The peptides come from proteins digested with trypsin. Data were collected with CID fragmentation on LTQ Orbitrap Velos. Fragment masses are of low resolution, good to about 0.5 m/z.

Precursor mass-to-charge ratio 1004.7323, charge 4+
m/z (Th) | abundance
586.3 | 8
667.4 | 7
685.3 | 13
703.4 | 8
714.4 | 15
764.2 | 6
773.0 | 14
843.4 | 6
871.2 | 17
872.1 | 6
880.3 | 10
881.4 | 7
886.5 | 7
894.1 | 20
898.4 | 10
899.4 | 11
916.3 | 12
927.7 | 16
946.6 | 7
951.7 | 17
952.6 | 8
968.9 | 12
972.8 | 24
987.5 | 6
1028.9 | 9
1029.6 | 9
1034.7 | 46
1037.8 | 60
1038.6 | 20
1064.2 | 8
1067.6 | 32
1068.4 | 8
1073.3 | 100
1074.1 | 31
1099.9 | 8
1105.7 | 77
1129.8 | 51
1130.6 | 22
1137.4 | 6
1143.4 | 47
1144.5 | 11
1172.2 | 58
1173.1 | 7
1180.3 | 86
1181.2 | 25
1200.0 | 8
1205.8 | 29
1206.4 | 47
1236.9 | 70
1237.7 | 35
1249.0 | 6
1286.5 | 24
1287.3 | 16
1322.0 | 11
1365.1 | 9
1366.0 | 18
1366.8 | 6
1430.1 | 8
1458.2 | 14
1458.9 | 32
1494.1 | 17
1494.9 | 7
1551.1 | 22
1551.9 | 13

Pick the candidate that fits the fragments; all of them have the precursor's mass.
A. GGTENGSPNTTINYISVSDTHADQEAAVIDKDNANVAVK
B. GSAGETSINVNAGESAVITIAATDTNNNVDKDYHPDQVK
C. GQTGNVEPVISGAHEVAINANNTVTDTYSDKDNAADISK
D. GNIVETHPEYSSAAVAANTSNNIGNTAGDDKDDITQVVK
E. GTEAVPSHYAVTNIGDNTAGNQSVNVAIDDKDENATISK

Option B: GSAGETSINVNAGESAVITIAATDTNNNVDKDYHPDQVK. b and y ions matched: 12 for A, 27 for B, 8 for C, 2 for D and 5 for E.

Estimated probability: 99%
Annotation:
586.3 → y5
685.3 → b8-H2O
703.4 → b8
773.0 → b17 2+
843.4 → y14 2+
871.2 → b19-H2O 2+
880.3 → b19 2+
886.5 → y7
894.1 → y15 2+
898.4 → b10-H2O
899.4 → b10-NH3
916.3 → b10
927.7 → b20-H2O 2+
951.7 → y16 2+
1037.8 → y18 2+
1064.2 → y19-H2O 2+
1067.6 → y30 3+
1073.3 → y19 2+
1129.8 → y20 2+ or y9
1172.2 → y33 3+
1180.3 → y21 2+
1205.8 → y34 3+
1236.9 → y22 2+
1286.5 → y23 2+
1322.0 → y24 2+
1365.1 → y25 2+
1430.1 → y26 2+
1458.2 → y27 2+
1494.1 → y28 2+
1551.1 → y29 2+